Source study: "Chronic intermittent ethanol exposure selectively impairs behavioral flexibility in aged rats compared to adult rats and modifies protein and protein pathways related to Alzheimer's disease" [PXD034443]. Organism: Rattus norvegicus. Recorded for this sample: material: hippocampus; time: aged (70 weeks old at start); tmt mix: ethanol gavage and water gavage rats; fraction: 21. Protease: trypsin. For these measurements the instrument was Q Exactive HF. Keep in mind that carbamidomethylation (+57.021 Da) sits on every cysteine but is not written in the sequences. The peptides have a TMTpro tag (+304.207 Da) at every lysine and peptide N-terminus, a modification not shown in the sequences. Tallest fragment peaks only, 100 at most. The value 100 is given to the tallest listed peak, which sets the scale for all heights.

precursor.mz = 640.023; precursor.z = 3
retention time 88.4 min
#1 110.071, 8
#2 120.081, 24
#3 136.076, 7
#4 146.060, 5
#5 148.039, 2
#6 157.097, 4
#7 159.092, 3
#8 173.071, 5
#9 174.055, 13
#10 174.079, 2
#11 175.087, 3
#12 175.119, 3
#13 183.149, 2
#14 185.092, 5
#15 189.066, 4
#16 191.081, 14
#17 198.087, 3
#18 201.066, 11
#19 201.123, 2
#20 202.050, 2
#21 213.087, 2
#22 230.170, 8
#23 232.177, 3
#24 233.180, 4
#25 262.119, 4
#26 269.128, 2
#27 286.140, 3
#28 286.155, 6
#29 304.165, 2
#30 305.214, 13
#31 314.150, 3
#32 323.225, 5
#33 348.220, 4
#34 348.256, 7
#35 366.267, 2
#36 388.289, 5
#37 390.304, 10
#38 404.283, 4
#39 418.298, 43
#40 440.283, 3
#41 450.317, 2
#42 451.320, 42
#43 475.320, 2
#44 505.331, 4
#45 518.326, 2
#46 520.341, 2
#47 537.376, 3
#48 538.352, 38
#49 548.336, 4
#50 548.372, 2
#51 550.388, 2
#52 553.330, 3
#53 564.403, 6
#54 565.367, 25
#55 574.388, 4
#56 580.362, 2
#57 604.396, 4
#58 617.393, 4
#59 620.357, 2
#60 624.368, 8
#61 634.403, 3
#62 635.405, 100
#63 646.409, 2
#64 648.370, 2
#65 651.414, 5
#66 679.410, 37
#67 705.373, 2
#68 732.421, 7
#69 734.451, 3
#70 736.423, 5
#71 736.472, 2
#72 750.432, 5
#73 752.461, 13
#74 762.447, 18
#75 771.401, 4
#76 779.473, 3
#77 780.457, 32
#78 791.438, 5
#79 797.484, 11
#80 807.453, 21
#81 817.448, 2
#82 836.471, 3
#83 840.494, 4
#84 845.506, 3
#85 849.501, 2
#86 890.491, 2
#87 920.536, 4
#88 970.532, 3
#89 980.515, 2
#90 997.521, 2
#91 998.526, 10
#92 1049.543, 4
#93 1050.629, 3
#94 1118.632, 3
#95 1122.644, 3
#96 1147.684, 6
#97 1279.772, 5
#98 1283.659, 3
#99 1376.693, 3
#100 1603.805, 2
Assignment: IFNTW(+31.99)LGDPSK
ID confidence: very likely
Mods: dioxidation on W5
Elemental formula: C76[13C]14H138N16[15N]4O25
Calculated monoisotopic mass: 1917.0493 Da
Matched intensity: 64%
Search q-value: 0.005
From protein: 4-aminobutyrate aminotransferase, mitochondrial (Abat, P50554)
Species: Rattus norvegicus
Observed mass: 1917.047 Da
Order not fixed by the main ion series: none
Explained peaks: immonium F 120.081 | int. PS-CO 157.097 | immonium W 159.092 | int. PS 185.092 | int. DP 213.087 | int. FN 262.119 | int. LGD 286.140 | cleaved tag 305.214 | a1 390.304 | b1 418.298 | y1 451.320 | y2-H2O 520.341 | a2 537.376 | y2 538.352 | b2 565.367 | y3-H2O 617.393 | y3 635.405 | a3 651.414 | b3 679.410 | y4-H2O 732.421 | y4 750.432 | a4 752.461 | b4-H2O 762.447 | b4 780.457 | y5 807.453 | y6 920.536 | a5 970.532 | b5-H2O 980.515 | b5 998.526 | b8 1283.659